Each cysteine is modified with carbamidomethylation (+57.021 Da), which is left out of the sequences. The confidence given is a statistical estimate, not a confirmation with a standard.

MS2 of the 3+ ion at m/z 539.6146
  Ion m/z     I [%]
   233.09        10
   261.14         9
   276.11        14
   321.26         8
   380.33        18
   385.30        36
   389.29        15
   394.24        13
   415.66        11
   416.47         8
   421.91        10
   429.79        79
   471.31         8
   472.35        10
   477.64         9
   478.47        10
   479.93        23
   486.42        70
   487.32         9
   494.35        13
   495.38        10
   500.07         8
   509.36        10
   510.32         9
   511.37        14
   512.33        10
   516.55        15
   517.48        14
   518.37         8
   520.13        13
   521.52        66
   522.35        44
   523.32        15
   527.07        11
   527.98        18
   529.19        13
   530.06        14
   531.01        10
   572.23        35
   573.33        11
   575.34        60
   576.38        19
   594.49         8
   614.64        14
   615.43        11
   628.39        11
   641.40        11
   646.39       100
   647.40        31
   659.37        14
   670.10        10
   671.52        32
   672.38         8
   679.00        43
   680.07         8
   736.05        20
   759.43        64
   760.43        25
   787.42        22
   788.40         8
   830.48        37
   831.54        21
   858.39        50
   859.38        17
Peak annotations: 261.14 [b2], 276.11 [y2], 385.30 [b7-H2O^2], 389.29 [y3], 394.24 [b7^2], 415.66 [y7^2], 429.79 [b8^2], 479.93 [y8^2], 486.42 [b9^2], 572.23 [b5], 573.33 [b5 iso1], 575.34 [y4], 576.38 [y4 iso1], 628.39 [y5-H2O], 646.39 [y5], 647.40 [y5 iso1], 659.37 [b6], 671.52 [b12^2], 679.00 [y12^2], 759.43 [y6], 760.43 [y6 iso1], 787.42 [b7], 788.40 [b7 iso1], 830.48 [y7], 831.54 [y7 iso1], 858.39 [b8], 859.38 [b8 iso1]
Peptide candidates:
* M[Oxidation]IPDVSQALAWLEK 99%
Molecular formula: C73H117N17O22S
Precursor mass error: -3.7 ppm
Intensity explained: 63%
Backbone bonds with an ion: 9 of 13
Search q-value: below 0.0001
Observed mass: 1615.822 Da
Stretches of unproven order: M1-I2, P3-V5, E13-K14

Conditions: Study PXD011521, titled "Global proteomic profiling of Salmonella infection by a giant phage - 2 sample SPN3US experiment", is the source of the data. Proteolytic enzyme: trypsin. Data were collected on LTQ Orbitrap Velos. Fragment tolerance: 0.5 m/z.